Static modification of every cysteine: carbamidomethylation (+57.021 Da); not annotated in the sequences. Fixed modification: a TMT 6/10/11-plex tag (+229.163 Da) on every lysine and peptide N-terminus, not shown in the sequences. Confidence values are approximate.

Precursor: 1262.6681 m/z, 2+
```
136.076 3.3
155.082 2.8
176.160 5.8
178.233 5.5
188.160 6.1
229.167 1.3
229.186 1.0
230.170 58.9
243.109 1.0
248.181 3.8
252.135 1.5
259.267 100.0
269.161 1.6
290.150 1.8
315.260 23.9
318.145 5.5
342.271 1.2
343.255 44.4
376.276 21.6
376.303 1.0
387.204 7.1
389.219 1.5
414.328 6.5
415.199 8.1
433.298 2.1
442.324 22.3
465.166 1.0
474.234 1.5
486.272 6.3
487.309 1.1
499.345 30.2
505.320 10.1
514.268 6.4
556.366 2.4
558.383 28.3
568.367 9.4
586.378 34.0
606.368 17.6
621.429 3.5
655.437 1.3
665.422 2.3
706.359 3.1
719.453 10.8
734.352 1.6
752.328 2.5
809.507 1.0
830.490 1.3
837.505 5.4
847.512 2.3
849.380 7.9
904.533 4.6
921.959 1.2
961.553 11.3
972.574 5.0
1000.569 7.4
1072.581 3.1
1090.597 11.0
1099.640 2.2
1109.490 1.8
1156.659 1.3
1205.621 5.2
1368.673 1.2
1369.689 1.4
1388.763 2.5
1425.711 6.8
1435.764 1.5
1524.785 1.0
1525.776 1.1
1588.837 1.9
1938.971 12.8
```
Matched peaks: 376.276 [y1], 505.320 [y2], 606.368 [y3], 719.453 [y4], 847.512 [y5], 904.533 [y6], 961.553 [y7], 1090.597 [y8], 1205.621 [y9], 1425.711 [y11], 1524.785 [y12], 1938.971 [y16], 343.255 [b1], 442.324 [b2], 499.345 [b3], 586.378 [b4], 837.505 [b7], 1000.569 [b8], 1099.640 [b9], 1156.659 [b10], 487.309 [y2-H2O], 830.490 [y5-NH3], 1072.581 [y8-H2O], 568.367 [b4-H2O], 665.422 [b5-H2O], 315.260 [a1], 414.328 [a2], 558.383 [a4], 809.507 [a7], 972.574 [a8], 155.082 [internal PG], 243.109 [internal GGQ], 252.135 [internal PPG], 318.145 [internal PGY], 415.199 [internal PPGY], 465.166 [internal GYDE], 474.234 [internal PGYVG], 514.268 [internal PPGYV], 136.076 [Imm-Y], 230.170 [cleaved tag], 1525.776 [y12 M+1]
Candidate sequences:
#1 LVGSPPGYVGYDEGGQLTEK [0.99]
Monoisotopic mass: 2523.3263 Da
Intensity explained: 71%
Organism: Bacillus subtilis
Residues whose order the peaks leave open: P5-G7

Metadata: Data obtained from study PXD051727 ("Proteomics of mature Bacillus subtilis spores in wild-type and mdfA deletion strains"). The analysed material came from Bacillus subtilis PY79. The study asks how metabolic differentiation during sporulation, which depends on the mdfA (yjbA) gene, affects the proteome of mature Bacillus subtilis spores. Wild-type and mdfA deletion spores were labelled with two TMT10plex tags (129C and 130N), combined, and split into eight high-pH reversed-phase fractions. Recorded for this sample: strain: PY79; material: mature spores; extract: high pH reversed-phase peptide fraction; fraction: 4. The enzyme used for digestion was trypsin. Instrument = Orbitrap Fusion.